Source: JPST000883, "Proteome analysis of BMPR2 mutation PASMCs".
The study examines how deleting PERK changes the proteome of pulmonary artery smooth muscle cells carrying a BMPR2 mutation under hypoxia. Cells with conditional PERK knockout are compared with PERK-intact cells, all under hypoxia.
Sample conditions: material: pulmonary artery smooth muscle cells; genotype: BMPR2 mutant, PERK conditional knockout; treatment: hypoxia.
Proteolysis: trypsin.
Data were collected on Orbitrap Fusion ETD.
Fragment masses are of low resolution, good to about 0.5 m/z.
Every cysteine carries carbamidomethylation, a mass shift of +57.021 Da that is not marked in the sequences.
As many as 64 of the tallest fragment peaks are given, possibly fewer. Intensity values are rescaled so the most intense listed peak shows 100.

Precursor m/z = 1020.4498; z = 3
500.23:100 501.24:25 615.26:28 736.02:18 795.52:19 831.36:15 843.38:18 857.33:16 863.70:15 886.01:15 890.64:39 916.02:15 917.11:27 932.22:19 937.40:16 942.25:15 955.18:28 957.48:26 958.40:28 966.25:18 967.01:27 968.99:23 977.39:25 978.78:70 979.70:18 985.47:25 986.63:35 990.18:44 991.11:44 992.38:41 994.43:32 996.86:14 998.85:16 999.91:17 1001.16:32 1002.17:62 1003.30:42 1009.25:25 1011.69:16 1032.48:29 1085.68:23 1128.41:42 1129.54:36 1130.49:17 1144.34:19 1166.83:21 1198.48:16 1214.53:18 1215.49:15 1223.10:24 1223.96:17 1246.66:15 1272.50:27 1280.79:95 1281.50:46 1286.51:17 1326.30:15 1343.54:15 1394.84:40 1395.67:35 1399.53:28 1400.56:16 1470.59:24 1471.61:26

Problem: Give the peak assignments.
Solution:
y4	500.23
y4 13C	501.24
y5	615.26
b13^2+	736.02
y14^2+	795.52
y7	843.38
b16^2+	917.11
b8	937.40
y8	957.48
b17^2+	966.25
y10	1128.41
y10 13C	1129.54
b21^2+	1166.83
b10-17	1198.48
b22^2+	1223.10
b23^2+	1280.79
b11	1286.51
b25^2+	1394.84
b12	1399.53
b12 13C	1400.56
b13	1470.59

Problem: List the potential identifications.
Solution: THPDLMQNYDALASCDVNGNDLDPMPR
Probability correct: 99%

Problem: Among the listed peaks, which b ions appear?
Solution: b8, b11, b12, b13, b16, b17, b21, b22, b23 and b25.